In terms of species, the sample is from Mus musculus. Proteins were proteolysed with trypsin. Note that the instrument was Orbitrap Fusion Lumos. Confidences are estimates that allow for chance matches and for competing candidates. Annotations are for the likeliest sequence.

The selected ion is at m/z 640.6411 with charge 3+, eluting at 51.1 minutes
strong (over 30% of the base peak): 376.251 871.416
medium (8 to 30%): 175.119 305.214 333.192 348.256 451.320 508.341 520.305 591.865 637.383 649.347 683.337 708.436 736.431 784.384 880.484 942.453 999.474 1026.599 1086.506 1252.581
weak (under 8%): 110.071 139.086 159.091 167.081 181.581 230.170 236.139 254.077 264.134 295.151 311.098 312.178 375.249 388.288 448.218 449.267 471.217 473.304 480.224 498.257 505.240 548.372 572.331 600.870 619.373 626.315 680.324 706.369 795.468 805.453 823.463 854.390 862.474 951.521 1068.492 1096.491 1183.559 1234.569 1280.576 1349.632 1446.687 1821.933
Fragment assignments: 175.12 (y1), 312.18 (y2), 498.26 (y3), 626.32 (y4), 683.34 (y5), 784.38 (y6), 871.42 (y7), 942.45 (y8), 999.47 (y9), 1086.51 (y10), 1183.56 (y11), 376.25 (b1), 473.30 (b2), 295.15 (y2-NH3), 854.39 (y7-NH3), 1068.49 (y10-H2O), 1252.58 (y12-H3PO4), 1349.63 (y13-H3PO4), 1446.69 (y14-H3PO4), 736.43 (b5-H3PO4), 823.46 (b6-H3PO4), 880.48 (b7-H3PO4), 951.52 (b8-H3PO4), 348.26 (a1), 110.07 (imm(H)), 159.09 (imm(W)), 305.21 (tag ion)
Rank 1: (tmtpro)-APPS(ph)PSGASTGQWHR
Confidence: very high, 99%
Mods: a TMTpro tag on the N-terminus and phosphorylation on S4 | Theoretical neutral mass: 1918.9012 Da | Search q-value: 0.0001 | Protein match: Inositol 1,4,5-trisphosphate receptor-interacting protein-like 2 (Itpripl2, Q3UV16) | Measured neutral mass: 1918.901 Da | Order not fixed by the main ion series: P3-S4